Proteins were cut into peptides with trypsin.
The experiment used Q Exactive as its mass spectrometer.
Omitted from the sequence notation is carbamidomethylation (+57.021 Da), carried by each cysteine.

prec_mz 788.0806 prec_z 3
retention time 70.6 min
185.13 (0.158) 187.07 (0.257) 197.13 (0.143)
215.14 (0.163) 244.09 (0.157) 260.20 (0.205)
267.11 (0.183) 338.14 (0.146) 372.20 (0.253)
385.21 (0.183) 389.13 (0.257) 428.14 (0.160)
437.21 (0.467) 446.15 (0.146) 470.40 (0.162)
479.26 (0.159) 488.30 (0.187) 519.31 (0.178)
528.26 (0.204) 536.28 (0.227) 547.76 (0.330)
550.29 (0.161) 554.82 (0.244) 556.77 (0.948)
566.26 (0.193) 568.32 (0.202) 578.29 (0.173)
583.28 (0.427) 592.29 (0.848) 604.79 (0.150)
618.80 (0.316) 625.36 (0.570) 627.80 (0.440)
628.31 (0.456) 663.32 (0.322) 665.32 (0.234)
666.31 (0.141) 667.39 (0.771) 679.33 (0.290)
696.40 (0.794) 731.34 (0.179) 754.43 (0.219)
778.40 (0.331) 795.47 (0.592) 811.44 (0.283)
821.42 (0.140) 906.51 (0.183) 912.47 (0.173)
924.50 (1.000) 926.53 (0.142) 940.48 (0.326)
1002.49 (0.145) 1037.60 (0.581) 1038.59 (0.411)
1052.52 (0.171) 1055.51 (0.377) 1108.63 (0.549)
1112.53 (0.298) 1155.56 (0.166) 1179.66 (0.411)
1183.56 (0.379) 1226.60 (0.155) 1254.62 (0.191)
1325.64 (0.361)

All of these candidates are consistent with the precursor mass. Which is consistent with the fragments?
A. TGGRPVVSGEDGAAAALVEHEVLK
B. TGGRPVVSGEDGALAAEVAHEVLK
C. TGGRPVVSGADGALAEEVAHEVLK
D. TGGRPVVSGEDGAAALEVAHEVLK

D, peptide TGGRPVVSGEDGAAALEVAHEVLK. b and y ions with a match: 25 for A, 20 for B, 12 for C and 28 for D.

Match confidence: very high, 99%
Marked peaks: AL internal (185.13), GE internal (187.07), PV internal (197.13), DGA internal (244.09), y2 (260.20), HE internal (267.11), AHE internal (338.14), b4 (372.20), AALE internal (385.21), SGED internal (389.13), EVAH internal (437.21), HEVL internal (479.26), y4 (488.30), y9^2 (519.31), b11^2 (528.26), b12-H2O^2 (547.76), y10^2 (554.82), b12^2 (556.77), b6 (568.32), b13-H2O^2 (583.28), b13^2 (592.29), b14-H2O^2 (618.80), y5 (625.36), b14^2 (627.80), b14^2 M+1 (628.31), b15^2 (663.32), b7 (667.39), y6 (696.40), b8 (754.43), y7 (795.47), b9 (811.44), y8-H2O (906.51), y8 (924.50), b10 (940.48), b21^2 (1002.49), y9 (1037.60), b11 (1055.51), y10 (1108.63), b12 (1112.53), y11 (1179.66), b13 (1183.56), a14 (1226.60), b14 (1254.62), b15 (1325.64)